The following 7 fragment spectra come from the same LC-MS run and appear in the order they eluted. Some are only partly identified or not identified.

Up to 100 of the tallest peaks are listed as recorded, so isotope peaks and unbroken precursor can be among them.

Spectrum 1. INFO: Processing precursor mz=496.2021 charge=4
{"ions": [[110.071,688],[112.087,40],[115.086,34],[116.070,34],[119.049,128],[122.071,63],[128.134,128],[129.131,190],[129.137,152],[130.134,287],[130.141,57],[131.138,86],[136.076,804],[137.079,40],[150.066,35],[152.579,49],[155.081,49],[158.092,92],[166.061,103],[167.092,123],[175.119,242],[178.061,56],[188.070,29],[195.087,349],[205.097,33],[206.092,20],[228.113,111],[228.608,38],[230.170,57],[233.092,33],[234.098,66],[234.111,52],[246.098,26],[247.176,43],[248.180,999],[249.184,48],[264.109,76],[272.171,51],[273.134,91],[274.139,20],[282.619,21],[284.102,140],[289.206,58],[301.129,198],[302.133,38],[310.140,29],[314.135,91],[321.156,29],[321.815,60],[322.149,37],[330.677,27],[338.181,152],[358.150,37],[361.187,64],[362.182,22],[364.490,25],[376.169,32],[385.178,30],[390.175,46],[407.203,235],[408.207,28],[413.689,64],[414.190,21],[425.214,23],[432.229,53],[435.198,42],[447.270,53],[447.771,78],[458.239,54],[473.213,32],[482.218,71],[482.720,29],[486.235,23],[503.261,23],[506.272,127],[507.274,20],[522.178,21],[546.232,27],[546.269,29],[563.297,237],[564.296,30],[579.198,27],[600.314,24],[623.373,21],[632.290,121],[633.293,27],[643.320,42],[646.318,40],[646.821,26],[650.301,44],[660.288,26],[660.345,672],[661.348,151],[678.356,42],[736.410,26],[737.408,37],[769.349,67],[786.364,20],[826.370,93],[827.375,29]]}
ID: [TMT6plex]-Y[Phospho]HGHSMSDPGVS[Phospho]YR, uncertain or [TMT6plex]-YHGHSMS[Phospho]DPGVS[Phospho]YR, outside chance or [TMT6plex]-YHGHS[Phospho]MSDPGVS[Phospho]YR, outside chance
Fragment annotation under the best match: {"175.12": "y1", "338.18": "y2", "158.09": "y1-NH3", "321.16": "y2-NH3", "407.20": "y3-H3PO4", "506.27": "y4-H3PO4", "563.30": "y5-H3PO4", "660.35": "y6-H3PO4", "330.68": "y6-H3PO4++", "110.07": "imm. H", "112.09": "imm. R-NH3", "136.08": "imm. Y", "230.17": "whole tag", "128.13": "reporter", "129.13": "reporter", "129.14": "reporter", "130.13": "reporter", "130.14": "reporter", "131.14": "reporter", "137.08": "imm. Y isotope", "408.21": "y3-H3PO4 isotope", "507.27": "y4-H3PO4 isotope", "564.30": "y5-H3PO4 isotope", "661.35": "y6-H3PO4 isotope"}

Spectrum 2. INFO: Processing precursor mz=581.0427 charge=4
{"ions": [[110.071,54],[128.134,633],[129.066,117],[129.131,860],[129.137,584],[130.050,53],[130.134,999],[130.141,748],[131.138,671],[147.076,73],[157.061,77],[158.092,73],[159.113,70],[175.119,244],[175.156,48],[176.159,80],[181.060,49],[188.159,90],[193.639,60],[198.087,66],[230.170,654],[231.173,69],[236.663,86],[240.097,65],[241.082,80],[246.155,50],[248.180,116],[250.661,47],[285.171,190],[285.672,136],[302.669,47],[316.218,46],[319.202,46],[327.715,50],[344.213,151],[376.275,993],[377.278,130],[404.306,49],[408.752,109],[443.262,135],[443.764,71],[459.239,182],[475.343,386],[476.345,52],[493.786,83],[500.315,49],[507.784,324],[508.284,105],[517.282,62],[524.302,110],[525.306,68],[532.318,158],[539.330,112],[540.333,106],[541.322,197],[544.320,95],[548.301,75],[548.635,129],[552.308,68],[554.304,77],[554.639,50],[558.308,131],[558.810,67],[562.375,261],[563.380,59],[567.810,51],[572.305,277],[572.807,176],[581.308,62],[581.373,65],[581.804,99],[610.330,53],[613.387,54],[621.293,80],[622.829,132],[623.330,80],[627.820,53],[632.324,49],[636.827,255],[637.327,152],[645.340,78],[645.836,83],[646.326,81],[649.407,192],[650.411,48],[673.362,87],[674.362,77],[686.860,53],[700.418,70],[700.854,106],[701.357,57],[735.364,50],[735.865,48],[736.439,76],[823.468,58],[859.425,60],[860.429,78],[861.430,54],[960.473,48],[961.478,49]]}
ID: [TMT6plex]-NDK[TMT6plex]S[Phospho]EEEQSSSSVK[TMT6plex], secure
Error: +0.6 ppm; Bonds covered: 10 of 13
Fragment annotation: {"376.28": "y1", "475.34": "y2", "562.38": "y3", "649.41": "y4", "736.44": "y5", "823.47": "y6", "344.21": "b1", "459.24": "b2", "408.75": "b3++", "621.29": "b6++", "443.26": "b4-H3PO4++", "507.78": "b5-H3PO4++", "572.31": "b6-H3PO4++", "636.83": "b7-H3PO4++", "700.85": "b8-H3PO4++", "316.22": "a1", "230.17": "whole tag", "128.13": "reporter", "129.13": "reporter", "129.14": "reporter", "130.13": "reporter", "130.14": "reporter", "131.14": "reporter", "231.17": "whole tag isotope", "377.28": "y1 isotope", "443.76": "b4-H3PO4++ isotope", "476.35": "y2 isotope", "508.28": "b5-H3PO4++ isotope", "563.38": "y3 isotope", "572.81": "b6-H3PO4++ isotope", "637.33": "b7-H3PO4++ isotope", "650.41": "y4 isotope", "701.36": "b8-H3PO4++ isotope"}

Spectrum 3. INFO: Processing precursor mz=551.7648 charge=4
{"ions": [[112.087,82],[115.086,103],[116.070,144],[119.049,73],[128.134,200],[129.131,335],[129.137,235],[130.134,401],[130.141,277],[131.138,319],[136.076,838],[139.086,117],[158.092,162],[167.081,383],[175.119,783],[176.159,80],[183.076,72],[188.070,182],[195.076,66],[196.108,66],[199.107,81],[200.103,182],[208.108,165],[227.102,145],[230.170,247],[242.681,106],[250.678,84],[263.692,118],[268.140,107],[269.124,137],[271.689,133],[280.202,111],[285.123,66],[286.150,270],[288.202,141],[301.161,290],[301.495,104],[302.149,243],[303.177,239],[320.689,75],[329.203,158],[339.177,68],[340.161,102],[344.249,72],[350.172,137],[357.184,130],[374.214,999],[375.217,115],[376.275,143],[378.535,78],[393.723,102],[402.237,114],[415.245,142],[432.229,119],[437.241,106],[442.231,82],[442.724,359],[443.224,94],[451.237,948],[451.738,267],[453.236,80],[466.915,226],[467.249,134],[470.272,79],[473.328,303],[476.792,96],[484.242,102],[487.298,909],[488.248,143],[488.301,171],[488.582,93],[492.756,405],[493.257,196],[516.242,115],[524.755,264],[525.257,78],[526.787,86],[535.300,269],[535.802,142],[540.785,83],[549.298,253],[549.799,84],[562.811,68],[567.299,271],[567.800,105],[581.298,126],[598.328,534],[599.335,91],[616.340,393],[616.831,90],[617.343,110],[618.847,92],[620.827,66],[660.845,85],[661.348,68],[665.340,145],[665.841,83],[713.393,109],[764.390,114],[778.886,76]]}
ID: [TMT6plex]-RRDEDM[Oxidation]LYS[Phospho]PELAQR, probable
Error: +0.2 ppm; Bonds covered: 12 of 14
Fragment annotation: {"175.12": "y1", "303.18": "y2", "374.21": "y3", "487.30": "y4", "616.34": "y5", "713.39": "y6", "271.69": "b2++", "329.20": "b3++", "393.72": "b4++", "451.24": "b5++", "301.16": "b5+++", "524.76": "b6++", "350.17": "b6+++", "581.30": "b7++", "158.09": "y1-NH3", "286.15": "y2-NH3", "357.18": "y3-NH3", "470.27": "y4-NH3", "598.33": "y5-H2O", "320.69": "b3-NH3++", "442.23": "b5-H2O++", "442.72": "b5-NH3++", "516.24": "b6-NH3++", "199.11": "int(PE-CO)", "200.10": "int(AQ)", "227.10": "int(PE)", "112.09": "imm. R-NH3", "136.08": "imm. Y", "230.17": "whole tag", "128.13": "reporter", "129.13": "reporter", "129.14": "reporter", "130.13": "reporter", "130.14": "reporter", "131.14": "reporter", "301.50": "b5+++ isotope", "375.22": "y3 isotope", "443.22": "b5-NH3++ isotope", "451.74": "b5++ isotope", "488.30": "y4 isotope", "525.26": "b6++ isotope", "599.34": "y5-H2O isotope", "617.34": "y5 isotope"}

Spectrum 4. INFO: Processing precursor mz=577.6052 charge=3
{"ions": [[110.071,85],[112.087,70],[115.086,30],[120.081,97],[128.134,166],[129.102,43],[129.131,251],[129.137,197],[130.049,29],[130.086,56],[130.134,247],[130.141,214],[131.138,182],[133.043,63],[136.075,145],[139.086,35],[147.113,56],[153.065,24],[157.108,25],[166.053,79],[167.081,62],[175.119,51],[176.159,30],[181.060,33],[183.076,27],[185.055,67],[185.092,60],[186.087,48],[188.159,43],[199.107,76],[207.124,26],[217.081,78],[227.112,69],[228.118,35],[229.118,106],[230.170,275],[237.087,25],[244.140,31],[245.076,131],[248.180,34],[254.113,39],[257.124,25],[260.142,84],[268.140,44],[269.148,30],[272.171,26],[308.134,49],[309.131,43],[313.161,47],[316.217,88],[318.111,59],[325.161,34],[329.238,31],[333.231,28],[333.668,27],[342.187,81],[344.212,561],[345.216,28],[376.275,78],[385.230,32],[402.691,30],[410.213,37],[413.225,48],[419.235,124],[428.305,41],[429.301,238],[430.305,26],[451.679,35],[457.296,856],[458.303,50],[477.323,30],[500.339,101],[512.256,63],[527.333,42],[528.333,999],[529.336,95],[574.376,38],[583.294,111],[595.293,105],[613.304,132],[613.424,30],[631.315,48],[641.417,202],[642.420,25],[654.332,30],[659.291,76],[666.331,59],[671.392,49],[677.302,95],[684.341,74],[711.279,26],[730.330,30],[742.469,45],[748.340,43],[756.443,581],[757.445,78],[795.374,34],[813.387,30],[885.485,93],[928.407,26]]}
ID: [TMT6plex]-NLALDEAGQRST[Phospho]M[Oxidation], uncertain or [TMT6plex]-NLALDEAGQRS[Phospho]TM[Oxidation], uncertain
Fragment annotation under the best match: {"166.05": "y1", "344.21": "b1", "457.30": "b2", "528.33": "b3", "641.42": "b4", "756.44": "b5", "885.49": "b6", "677.30": "y6-H3PO4", "711.28": "y6-CH4SO", "748.34": "y7-H3PO4", "316.22": "a1", "429.30": "a2", "500.34": "a3", "613.42": "a4", "186.09": "int(GQ)", "217.08": "int(DE-CO)", "229.12": "int(LD)", "244.14": "int(RS)", "245.08": "int(DE)", "257.12": "int(AGQ)", "342.19": "int(GQR)", "413.23": "int(AGQR)", "112.09": "imm. R-NH3", "230.17": "whole tag", "128.13": "reporter", "129.13": "reporter", "129.14": "reporter", "130.13": "reporter", "130.14": "reporter", "131.14": "reporter", "345.22": "b1 isotope", "430.31": "a2 isotope", "458.30": "b2 isotope", "529.34": "b3 isotope", "642.42": "b4 isotope", "757.45": "b5 isotope"}

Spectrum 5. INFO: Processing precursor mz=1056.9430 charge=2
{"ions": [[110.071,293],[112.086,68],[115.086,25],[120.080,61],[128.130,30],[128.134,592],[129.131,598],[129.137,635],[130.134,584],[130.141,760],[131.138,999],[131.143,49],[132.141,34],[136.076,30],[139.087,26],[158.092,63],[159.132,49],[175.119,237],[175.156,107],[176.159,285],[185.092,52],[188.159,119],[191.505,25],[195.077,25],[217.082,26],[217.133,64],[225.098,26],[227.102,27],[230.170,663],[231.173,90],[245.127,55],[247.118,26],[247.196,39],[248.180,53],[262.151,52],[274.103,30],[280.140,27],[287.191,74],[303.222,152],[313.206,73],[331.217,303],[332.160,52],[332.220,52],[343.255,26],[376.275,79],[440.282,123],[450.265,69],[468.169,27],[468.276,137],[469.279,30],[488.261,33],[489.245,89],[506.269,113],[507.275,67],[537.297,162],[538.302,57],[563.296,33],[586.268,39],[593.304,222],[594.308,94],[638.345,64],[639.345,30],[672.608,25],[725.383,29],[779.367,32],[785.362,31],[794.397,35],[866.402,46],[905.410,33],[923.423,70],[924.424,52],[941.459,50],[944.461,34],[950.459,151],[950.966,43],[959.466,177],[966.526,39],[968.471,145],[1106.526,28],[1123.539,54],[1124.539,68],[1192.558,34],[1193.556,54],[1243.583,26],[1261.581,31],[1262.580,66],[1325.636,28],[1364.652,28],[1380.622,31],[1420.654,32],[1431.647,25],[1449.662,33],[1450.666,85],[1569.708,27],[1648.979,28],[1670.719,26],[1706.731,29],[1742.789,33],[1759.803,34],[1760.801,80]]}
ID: [TMT6plex]-THS[Phospho]TSS[Phospho]SLGSGESPFSR, probable
Error: -2.4 ppm; Bonds covered: 10 of 16
Fragment annotation: {"175.12": "y1", "262.15": "y2", "506.27": "y4", "593.30": "y5", "779.37": "y7", "866.40": "y8", "923.42": "y9", "1123.54": "y11", "331.22": "b1", "468.28": "b2", "158.09": "y1-NH3", "245.13": "y2-NH3", "488.26": "y4-H2O", "489.25": "y4-NH3", "905.41": "y9-H2O", "1192.56": "y12-H3PO4", "450.27": "b2-H2O", "537.30": "b3-H3PO4", "638.35": "b4-H3PO4", "725.38": "b5-H3PO4", "303.22": "a1", "440.28": "a2", "274.10": "int(SGE)", "332.16": "int(SPF)", "110.07": "imm. H", "112.09": "imm. R-NH3", "120.08": "imm. F", "230.17": "whole tag", "128.13": "reporter", "128.13": "reporter", "129.13": "reporter", "129.14": "reporter", "130.13": "reporter", "130.14": "reporter", "131.14": "reporter", "131.14": "reporter", "132.14": "reporter isotope", "231.17": "whole tag isotope", "332.22": "b1 isotope", "469.28": "b2 isotope", "507.28": "y4 isotope", "538.30": "b3-H3PO4 isotope", "594.31": "y5 isotope", "639.35": "b4-H3PO4 isotope", "924.42": "y9 isotope", "1124.54": "y11 isotope"}

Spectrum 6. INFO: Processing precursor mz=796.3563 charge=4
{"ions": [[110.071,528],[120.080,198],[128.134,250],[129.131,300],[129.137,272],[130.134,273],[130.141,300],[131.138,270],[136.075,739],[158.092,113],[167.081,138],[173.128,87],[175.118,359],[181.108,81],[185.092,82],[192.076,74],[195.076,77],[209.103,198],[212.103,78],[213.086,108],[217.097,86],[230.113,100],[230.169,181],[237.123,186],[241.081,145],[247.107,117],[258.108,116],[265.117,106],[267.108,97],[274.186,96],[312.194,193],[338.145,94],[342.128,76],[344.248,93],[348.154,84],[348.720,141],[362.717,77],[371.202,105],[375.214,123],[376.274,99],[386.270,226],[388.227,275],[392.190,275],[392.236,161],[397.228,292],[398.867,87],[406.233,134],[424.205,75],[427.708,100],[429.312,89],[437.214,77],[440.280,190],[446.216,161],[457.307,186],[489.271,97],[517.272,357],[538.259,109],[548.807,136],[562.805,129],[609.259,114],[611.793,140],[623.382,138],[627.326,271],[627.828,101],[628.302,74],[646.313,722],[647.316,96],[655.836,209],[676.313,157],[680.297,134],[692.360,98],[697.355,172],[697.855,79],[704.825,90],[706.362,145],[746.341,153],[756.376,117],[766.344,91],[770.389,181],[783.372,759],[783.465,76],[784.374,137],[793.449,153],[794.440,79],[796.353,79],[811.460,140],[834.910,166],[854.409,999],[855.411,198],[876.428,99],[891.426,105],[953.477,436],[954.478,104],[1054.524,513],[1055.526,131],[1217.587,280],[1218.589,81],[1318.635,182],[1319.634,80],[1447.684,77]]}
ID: [TMT6plex]-RAPS[Phospho]TSPS[Phospho]FEGTQETYTVAHEENVR, favoured or [TMT6plex]-RAPS[Phospho]TS[Phospho]PSFEGTQETYTVAHEENVR, outside chance
Fragment annotation under the best match: {"175.12": "y1", "274.19": "y2", "388.23": "y3", "517.27": "y4", "646.31": "y5", "783.37": "y6", "392.19": "y6++", "854.41": "y7", "427.71": "y7++", "953.48": "y8", "1054.52": "y9", "1217.59": "y10", "1318.64": "y11", "1447.68": "y12", "386.27": "b1", "457.31": "b2", "158.09": "y1-NH3", "371.20": "y3-NH3", "628.30": "y5-H2O", "766.34": "y6-NH3", "440.28": "b2-NH3", "623.38": "b4-H3PO4", "312.19": "b4-H3PO4++", "362.72": "b5-H3PO4++", "811.46": "b6-H3PO4", "891.43": "b6-H2O", "406.23": "b6-H3PO4++", "446.22": "b6-H2O++", "538.26": "b8-H3PO4++", "611.79": "b9-H3PO4++", "676.31": "b10-H3PO4++", "704.83": "b11-H3PO4++", "429.31": "a2", "796.35": "prec++++", "167.08": "int(SP-H2O)", "181.11": "int(AH-CO)", "185.09": "int(SP)", "209.10": "int(AH)", "212.10": "int(TQ-H2O)", "230.11": "int(TQ)", "237.12": "int(TY-CO)", "247.11": "int(TY-H2O)", "258.11": "int(QE)", "265.12": "int(TY)", "267.11": "int(HE)", "338.15": "int(AHE)", "437.21": "int(VAHE)", "110.07": "imm. H", "120.08": "imm. F", "136.08": "imm. Y", "230.17": "whole tag", "128.13": "reporter", "129.13": "reporter", "129.14": "reporter", "130.13": "reporter", "130.14": "reporter", "131.14": "reporter", "647.32": "y5 isotope", "784.37": "y6 isotope", "855.41": "y7 isotope", "954.48": "y8 isotope", "1055.53": "y9 isotope", "1218.59": "y10 isotope", "1319.63": "y11 isotope"}

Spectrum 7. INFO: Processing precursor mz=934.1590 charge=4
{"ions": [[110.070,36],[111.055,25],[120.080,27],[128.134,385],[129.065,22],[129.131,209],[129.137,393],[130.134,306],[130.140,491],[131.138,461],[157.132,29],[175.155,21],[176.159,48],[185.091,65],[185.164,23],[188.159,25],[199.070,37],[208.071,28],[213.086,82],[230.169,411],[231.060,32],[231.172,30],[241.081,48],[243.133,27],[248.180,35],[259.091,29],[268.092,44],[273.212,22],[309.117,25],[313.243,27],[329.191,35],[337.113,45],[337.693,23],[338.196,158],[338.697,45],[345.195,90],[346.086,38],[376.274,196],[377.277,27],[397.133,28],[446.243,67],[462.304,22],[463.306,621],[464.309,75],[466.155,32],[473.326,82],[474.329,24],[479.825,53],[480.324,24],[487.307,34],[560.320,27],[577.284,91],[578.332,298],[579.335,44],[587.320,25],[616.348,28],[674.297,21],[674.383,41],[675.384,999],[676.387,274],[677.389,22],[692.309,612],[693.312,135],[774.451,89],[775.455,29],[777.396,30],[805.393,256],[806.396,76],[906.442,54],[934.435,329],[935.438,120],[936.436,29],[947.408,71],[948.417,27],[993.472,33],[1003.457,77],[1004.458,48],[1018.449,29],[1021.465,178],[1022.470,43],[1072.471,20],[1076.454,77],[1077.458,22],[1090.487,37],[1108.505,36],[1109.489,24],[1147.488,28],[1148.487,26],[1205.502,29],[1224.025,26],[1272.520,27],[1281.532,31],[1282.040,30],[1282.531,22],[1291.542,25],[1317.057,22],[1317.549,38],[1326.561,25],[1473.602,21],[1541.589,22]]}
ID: [TMT6plex]-DTMDLESSS[Phospho]S[Phospho]EEEK[TMT6plex]EDDDDALVPDSK[TMT6plex], probable or [TMT6plex]-DTMDLESS[Phospho]S[Phospho]SEEEK[TMT6plex]EDDDDALVPDSK[TMT6plex], outside chance
Error: +2.3 ppm; Bonds covered: 12 of 25
Fragment annotation under the best match: {"376.27": "y1", "463.31": "y2", "578.33": "y3", "675.38": "y4", "338.20": "y4++", "774.45": "y5", "345.20": "b1", "446.24": "b2", "577.28": "b3", "692.31": "b4", "805.39": "b5", "1021.47": "b7", "1108.51": "b8", "560.32": "y3-H2O", "329.19": "y4-H2O++", "674.30": "b4-H2O", "1003.46": "b7-H2O", "1090.49": "b8-H2O", "777.40": "a5", "993.47": "a7", "185.09": "int(PD-CO)", "213.09": "int(PD)", "231.06": "int(DD)", "241.08": "int(EE-H2O)", "243.13": "int(LE)", "259.09": "int(EE)", "346.09": "int(DDD)", "487.31": "int(EK[TMT6plex])", "616.35": "int(EEK[TMT6plex])", "230.17": "whole tag", "128.13": "reporter", "129.13": "reporter", "129.14": "reporter", "130.13": "reporter", "130.14": "reporter", "131.14": "reporter", "231.17": "whole tag isotope", "338.70": "y4++ isotope", "377.28": "y1 isotope", "464.31": "y2 isotope", "579.34": "y3 isotope", "676.39": "y4 isotope", "677.39": "y4 2nd isotope", "693.31": "b4 isotope", "775.46": "y5 isotope", "806.40": "b5 isotope", "1004.46": "b7-H2O isotope", "1022.47": "b7 isotope"}

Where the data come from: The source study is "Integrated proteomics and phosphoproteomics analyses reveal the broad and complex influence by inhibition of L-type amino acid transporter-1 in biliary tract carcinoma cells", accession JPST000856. Organism(s): Homo sapiens. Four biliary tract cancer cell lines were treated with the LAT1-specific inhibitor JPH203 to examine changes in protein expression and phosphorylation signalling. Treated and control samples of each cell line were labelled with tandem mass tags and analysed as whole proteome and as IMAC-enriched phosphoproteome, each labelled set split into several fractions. Recorded for this sample: strain: KKU-100; material: biliary tract cancer cells; extract: IMAC phosphopeptide enrichment. Proteolysis: trypsin. Instrument used: Q Exactive.